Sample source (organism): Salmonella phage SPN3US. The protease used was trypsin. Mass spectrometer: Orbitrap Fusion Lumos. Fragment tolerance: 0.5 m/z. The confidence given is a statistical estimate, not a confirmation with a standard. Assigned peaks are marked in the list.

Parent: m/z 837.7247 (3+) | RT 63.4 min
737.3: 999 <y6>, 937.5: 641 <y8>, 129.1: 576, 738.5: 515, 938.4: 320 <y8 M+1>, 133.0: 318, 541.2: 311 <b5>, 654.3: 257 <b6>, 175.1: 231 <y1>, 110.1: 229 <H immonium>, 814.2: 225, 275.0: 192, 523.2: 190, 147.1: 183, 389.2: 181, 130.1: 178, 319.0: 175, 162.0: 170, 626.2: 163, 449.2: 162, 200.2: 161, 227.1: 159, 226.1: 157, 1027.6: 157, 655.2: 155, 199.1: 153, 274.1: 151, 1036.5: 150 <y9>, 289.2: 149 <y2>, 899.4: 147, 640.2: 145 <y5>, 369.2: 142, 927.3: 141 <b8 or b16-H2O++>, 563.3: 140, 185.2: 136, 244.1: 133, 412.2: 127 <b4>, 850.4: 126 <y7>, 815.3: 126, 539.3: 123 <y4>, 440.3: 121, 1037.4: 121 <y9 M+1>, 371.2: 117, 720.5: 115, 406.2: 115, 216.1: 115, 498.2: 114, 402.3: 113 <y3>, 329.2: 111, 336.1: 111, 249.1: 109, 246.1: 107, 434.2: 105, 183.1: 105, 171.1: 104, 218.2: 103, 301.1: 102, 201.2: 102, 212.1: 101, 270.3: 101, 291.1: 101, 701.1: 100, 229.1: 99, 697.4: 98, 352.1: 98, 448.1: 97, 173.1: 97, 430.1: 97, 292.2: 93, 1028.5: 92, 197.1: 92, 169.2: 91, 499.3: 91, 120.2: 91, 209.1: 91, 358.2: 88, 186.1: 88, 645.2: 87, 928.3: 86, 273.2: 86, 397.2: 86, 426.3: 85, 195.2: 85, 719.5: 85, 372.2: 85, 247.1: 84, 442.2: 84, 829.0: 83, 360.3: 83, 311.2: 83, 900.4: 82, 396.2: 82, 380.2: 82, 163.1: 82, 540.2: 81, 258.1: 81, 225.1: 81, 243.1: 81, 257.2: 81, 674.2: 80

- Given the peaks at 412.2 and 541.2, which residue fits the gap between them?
  Spacing 129.0 -> glutamate (E), residue mass 129.0.

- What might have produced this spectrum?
  #1 [-17.0265]-QGDKELC[+57.0215]IC[+57.0215]NNC[+57.0215]VSLPTHLNR | 99%

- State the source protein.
  Uncharacterized protein (SPN3US_0102, G5DEJ5), residues 89 to 109.

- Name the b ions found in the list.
  b4, b5 and b6.